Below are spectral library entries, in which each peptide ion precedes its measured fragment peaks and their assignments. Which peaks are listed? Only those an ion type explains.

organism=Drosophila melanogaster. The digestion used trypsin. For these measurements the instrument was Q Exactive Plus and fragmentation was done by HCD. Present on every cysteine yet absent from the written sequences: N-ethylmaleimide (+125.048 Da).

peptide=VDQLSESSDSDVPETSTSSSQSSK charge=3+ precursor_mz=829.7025
BEGIN PEAKS
199.108 / 92 (int PE-CO)
227.103 / 214 (int PE)
234.145 / 34 (y2)
244.093 / 43 (int DQ)
310.140 / 42 (int PET-H2O)
321.178 / 52 (y3)
328.151 / 132 (int PET)
343.162 / 139 (b3)
357.177 / 28 (int DQL)
456.247 / 67 (b4)
525.267 / 39 (b5-H2O)
536.268 / 63 (y5)
543.279 / 40 (b5)
604.276 / 216 (y12-H2O(2+))
613.282 / 999 (y12(2+))
623.300 / 115 (y6)
654.313 / 66 (b6-H2O)
662.816 / 35 (y13(2+))
672.323 / 95 (b6)
710.333 / 183 (y7)
741.343 / 31 (b7-H2O)
759.352 / 32 (b7)
811.375 / 202 (y8)
846.389 / 26 (b8)
898.413 / 233 (y9)
999.460 / 297 (y10)
1048.444 / 26 (b10)
1128.507 / 93 (y11)
1145.461 / 74 (b11-H2O)
1163.471 / 280 (b11)
1207.542 / 100 (y12-H2O)
1225.556 / 710 (y12)
1244.532 / 82 (b12-H2O)
1262.541 / 190 (b12)
END PEAKS
P(correct): 0.99

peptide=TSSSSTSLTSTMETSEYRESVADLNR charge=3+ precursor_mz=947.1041
BEGIN PEAKS
258.108 / 144 (b3-H2O)
345.140 / 159 (b4-H2O)
363.151 / 49 (b4)
402.246 / 139 (y3)
432.173 / 101 (b5-H2O)
533.220 / 44 (b6-H2O)
620.254 / 40 (b7-H2O)
733.335 / 58 (b8-H2O)
770.372 / 77 (y13(2+))
834.384 / 43 (b9-H2O)
834.894 / 70 (y14(2+))
835.396 / 88 (y14(2+) isotope)
900.414 / 139 (y15(2+))
950.939 / 213 (y16(2+))
994.454 / 481 (y17(2+))
1035.971 / 39 (y18-H2O(2+))
1044.979 / 999 (y18(2+))
1101.521 / 468 (y19(2+))
1136.032 / 45 (y20-H2O(2+))
1145.037 / 630 (y20(2+))
1186.560 / 48 (y21-H2O(2+))
1195.561 / 414 (y21(2+))
1230.070 / 38 (y22-H2O(2+))
1239.077 / 388 (y22(2+))
1282.593 / 241 (y23(2+))
1326.109 / 248 (y24(2+))
END PEAKS
P(correct): 0.99

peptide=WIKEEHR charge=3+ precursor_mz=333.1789
BEGIN PEAKS
84.045 / 93 (immonium E-H2O)
84.082 / 269 (immonium K-NH3)
86.097 / 999 (immonium L/I)
102.055 / 104 (immonium E)
110.072 / 131 (immonium H)
112.087 / 52 (immonium R-NH3)
159.092 / 341 (immonium W)
175.119 / 266 (y1)
212.110 / 93 (y3-H2O(2+))
272.173 / 101 (a2)
276.630 / 112 (y4-H2O(2+))
285.636 / 67 (y4(2+))
312.179 / 180 (y2)
327.503 / 174 (prec-NH3(3+))
349.683 / 257 (y5(2+))
406.225 / 271 (y6(2+))
441.221 / 91 (y3)
552.248 / 61 (y4-H2O)
570.264 / 340 (y4)
END PEAKS
P(correct): 0.99

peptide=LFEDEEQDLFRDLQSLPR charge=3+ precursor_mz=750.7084
BEGIN PEAKS
233.164 / 625 (a2)
245.076 / 14 (int ED)
249.123 / 49 (int FE-CO)
255.145 / 19 (y2-NH3)
261.159 / 257 (b2)
272.171 / 26 (y2)
277.118 / 57 (int FE)
356.108 / 11 (int EDE-H2O)
374.117 / 11 (int EDE)
385.255 / 11 (y3)
390.201 / 32 (b3)
392.145 / 27 (int FED)
472.287 / 33 (y4)
492.782 / 25 (y8(2+))
505.228 / 20 (b4)
566.316 / 40 (y9(2+))
600.345 / 36 (y5)
622.858 / 114 (y10(2+))
680.372 / 74 (y11(2+))
713.010 / 20 (y17(3+))
713.429 / 47 (y6)
735.889 / 18 (y12-NH3(2+))
744.401 / 111 (y12(2+))
745.035 / 11 (prec-NH3(3+))
799.917 / 20 (y13-H2O(2+))
808.922 / 158 (y13(2+))
828.455 / 16 (y7)
864.438 / 33 (y14-H2O(2+))
873.443 / 194 (y14(2+))
921.951 / 17 (y15-H2O(2+))
922.449 / 29 (y15-NH3(2+))
930.956 / 501 (y15(2+))
986.473 / 185 (y16-H2O(2+))
995.478 / 999 (y16(2+))
1060.493 / 13 (y17-NH3(2+))
1069.011 / 291 (y17(2+))
END PEAKS
P(correct): 0.99